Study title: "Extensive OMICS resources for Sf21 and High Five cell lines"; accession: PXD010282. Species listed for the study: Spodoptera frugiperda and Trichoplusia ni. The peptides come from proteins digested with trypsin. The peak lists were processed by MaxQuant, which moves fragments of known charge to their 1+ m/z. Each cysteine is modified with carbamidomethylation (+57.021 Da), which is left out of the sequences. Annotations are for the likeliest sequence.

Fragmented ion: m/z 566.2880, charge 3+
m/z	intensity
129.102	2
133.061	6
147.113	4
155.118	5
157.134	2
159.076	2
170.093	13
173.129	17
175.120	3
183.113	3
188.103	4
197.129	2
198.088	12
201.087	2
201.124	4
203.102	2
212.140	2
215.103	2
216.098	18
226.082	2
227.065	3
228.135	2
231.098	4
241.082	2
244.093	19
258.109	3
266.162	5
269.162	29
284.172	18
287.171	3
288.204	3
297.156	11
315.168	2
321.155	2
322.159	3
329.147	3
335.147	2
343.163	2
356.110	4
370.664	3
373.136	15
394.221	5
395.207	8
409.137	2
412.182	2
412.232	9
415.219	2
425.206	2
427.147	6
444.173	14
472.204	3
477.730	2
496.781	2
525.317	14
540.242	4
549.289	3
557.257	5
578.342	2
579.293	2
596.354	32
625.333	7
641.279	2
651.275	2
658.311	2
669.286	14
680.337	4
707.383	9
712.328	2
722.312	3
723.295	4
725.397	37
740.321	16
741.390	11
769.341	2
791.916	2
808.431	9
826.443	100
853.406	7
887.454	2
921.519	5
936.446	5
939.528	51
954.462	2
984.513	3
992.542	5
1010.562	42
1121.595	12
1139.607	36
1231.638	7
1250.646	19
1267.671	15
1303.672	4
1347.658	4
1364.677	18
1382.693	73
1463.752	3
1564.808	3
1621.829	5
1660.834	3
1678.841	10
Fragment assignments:
147.113: y1 +K
284.172: y2 +H
412.232: y3 +Q
525.317: y4 +L
596.354: y5 +A
725.397: y6 +E
826.443: y7 +T
939.528: y8 +L
1010.562: y9 +A
1139.607: y10 +E
1267.671: y11 +Q
1382.693: y12 +D
741.390: y13(2+) +V
791.916: y14(2+) +T
216.098: b3 +GGT
315.168: b4 +V
129.102: y1-18
266.162: y2-18
394.221: y3-18
395.207: y3-17
707.383: y6-18
808.431: y7-18
921.519: y8-18
496.781: y9-18(2+)
1121.595: y10-18
1250.646: y11-17
625.333: y11-18(2+)
1364.677: y12-18
1463.752: y13-18
1564.808: y14-18
1621.829: y15-18
198.088: b3-18
297.156: b4-18
412.182: b5-18
540.242: b6-18
669.286: b7-18
740.321: b8-18
853.406: b9-18
954.462: b10-18
188.103: a3
287.171: a4
159.076: GT internal
173.129: TV-28 internal
183.113: TV-18 internal
201.087: EA internal
201.124: TV internal
203.102: TE-28 internal
215.103: VD internal
231.098: TE internal
244.093: DQ internal
258.109: QE internal
329.147: QEA internal
343.163: VDQ internal
373.136: DQE internal
415.219: EALT internal
444.173: DQEA internal
472.204: VDQE internal
Peptide call: GGTVDQEALTEALQHK
Certainty: 99%
Other possibilities: -
Mods: none
Calculated monoisotopic mass: 1695.8428 Da
Mass error: -0.4 ppm
Bonds covered: 14 of 15
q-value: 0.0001